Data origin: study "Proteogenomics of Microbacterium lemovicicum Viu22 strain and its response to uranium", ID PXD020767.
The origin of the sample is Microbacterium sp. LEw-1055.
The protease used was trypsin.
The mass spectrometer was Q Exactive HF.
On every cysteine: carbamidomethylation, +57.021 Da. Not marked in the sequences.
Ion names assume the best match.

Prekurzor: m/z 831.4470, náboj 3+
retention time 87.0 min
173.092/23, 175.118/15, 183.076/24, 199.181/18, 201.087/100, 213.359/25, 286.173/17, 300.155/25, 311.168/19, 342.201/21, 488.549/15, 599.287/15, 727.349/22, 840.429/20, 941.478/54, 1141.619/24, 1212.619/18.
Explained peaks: 175.118 y1, 599.287 y4, 727.349 y5, 840.429 y6, 941.478 y7, 1141.619 y9, 1212.619 y10, 201.087 b2, 300.155 b3, 183.076 b2-H2O, 173.092 a2, 286.173 internal TLA
Possible identities: {"EAVPVKAENQTLATVTLQNYFR": "90%"}
PTMs: none | Elemental formula: C111H178N30O35 | Monoisotopic mass: 2491.3071 Da | Precursor mass error: +4.8 ppm | Backbone bonds with an ion: 9 of 21 | Neutral mass: 2491.319 Da